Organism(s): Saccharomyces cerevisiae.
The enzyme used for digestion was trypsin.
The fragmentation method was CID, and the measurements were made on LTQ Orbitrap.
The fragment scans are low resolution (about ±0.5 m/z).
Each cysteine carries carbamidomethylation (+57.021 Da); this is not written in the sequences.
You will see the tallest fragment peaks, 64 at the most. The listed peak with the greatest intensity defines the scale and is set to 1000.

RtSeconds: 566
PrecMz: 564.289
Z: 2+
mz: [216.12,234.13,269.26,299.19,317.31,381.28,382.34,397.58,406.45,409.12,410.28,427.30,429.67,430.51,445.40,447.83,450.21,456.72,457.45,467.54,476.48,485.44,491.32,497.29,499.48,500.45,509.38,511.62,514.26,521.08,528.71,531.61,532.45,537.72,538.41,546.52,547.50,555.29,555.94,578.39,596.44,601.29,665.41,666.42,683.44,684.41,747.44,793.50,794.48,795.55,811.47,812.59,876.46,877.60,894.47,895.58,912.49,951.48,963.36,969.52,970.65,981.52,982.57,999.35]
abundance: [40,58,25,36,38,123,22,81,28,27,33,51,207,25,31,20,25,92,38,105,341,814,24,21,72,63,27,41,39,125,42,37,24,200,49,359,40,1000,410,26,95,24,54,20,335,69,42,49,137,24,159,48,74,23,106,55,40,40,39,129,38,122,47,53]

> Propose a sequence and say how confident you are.
SAGTQSSKFSK
Confidence: 99%

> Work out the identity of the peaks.
234.13 is y2+; 381.28 is y3+; 509.38 is y4+; 596.44 is y5+; 683.44 is y6+; 811.47 is y7+; 912.49 is y8+; 456.72 is y8++; 969.52 is y9+; 485.44 is y9++; 521.08 is y10++; 216.12 is b3+; 317.31 is b4+; 747.44 is b8+; 894.47 is b9+; 981.52 is b10+; 578.39 is y5-H2O+; 665.41 is y6-H2O+; 793.50 is y7-H2O+; 794.48 is y7-NH3+; 951.48 is y9-H2O+; 476.48 is y9-H2O++; 299.19 is b4-H2O+; 427.30 is b5-H2O+; 514.26 is b6-H2O+; 601.29 is b7-H2O+; 876.46 is b9-H2O+; 555.29 is precursor-H2O++; 382.34 is y3+ iso1; 684.41 is y6+ iso1; 795.55 is y7-NH3+ iso1; 812.59 is y7+ iso1; 877.60 is b9-H2O+ iso1; 970.65 is y9+ iso1; 982.57 is b10+ iso1

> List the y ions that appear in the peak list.
y2, y3, y4, y5, y6, y7, y8, y9 and y10.

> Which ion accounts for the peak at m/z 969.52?
You are looking at y9+ at m/z 969.52, which corresponds to the last 9 residues (GTQSSKFSK), charge 1+.

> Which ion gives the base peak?
The signal at m/z 555.29 is annotated precursor-H2O++: the whole peptide after loss of water.